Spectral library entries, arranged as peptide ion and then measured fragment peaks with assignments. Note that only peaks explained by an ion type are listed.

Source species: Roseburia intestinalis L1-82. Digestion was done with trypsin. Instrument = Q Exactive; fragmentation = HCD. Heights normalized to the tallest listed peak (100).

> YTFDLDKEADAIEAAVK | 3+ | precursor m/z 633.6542
[136.076,100] = immonium Y
[147.113,18] = y1
[185.129,4] = int AI
[201.123,9] = int DL-CO
[221.128,14] = int TF-CO
[229.118,6] = int DL
[235.108,6] = int FD-CO
[237.123,61] = a2
[244.129,7] = int DK
[246.181,15] = y2
[247.107,10] = b2-H2O
[249.123,4] = int TF
[263.103,13] = int FD
[265.118,24] = b2
[272.124,6] = int EAA
[317.218,10] = y3
[364.150,7] = int TFD
[388.255,15] = y4
[491.214,6] = int FDLD
[517.299,14] = y5
[572.814,7] = y11²⁺
[630.328,4] = y12²⁺
[630.382,8] = y6
[686.871,5] = y13²⁺
[701.418,9] = y7
[744.384,8] = y14²⁺
[816.446,9] = y8
[817.917,15] = y15²⁺
[887.483,15] = y9
[1016.526,15] = y10
[1144.617,5] = y11
Chance of being right: 0.99

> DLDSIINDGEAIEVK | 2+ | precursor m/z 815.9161
[129.102,20] = y1-H2O
[130.086,10] = y1-NH3
[147.113,18] = y1
[201.123,100] = a2
[203.066,15] = int DS
[229.118,64] = b2
[230.077,7] = int ND
[246.181,16] = y2
[258.108,6] = int GEA
[316.150,10] = a3
[326.134,6] = b3-H2O
[344.145,30] = b3
[357.213,18] = y3-H2O
[375.224,15] = y3
[413.166,53] = b4-H2O
[431.177,31] = b4
[488.308,10] = y4
[526.251,15] = b5-H2O
[559.345,11] = y5
[745.409,18] = y7
[860.436,12] = y8
[974.477,35] = y9
[1087.563,46] = y10
[1200.649,7] = y11
[1287.678,6] = y12
Chance of being right: 0.99

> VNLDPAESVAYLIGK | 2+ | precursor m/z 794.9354
[129.102,7] = y1-H2O
[136.076,7] = immonium Y
[141.102,7] = int PA-CO
[169.097,23] = int PA
[186.124,14] = a2
[197.092,19] = b2-NH3
[200.139,7] = int NL-CO
[204.134,21] = y2
[214.118,100] = b2
[228.134,18] = int NL
[284.124,5] = int DPA
[298.139,18] = int PAE
[317.218,12] = y3
[327.202,12] = b3
[343.161,15] = int NLD
[348.192,4] = int AYL
[385.171,7] = int PAES
[425.202,5] = b4-NH3
[430.302,9] = y4
[442.229,12] = b4
[555.277,8] = int PAESVA
[574.322,14] = y11²⁺
[593.365,10] = y5
[664.402,12] = y6
[850.503,11] = y8
[979.546,8] = y9
[1050.584,7] = y10
[1147.635,46] = y11
[1262.662,10] = y12
Chance of being right: 0.99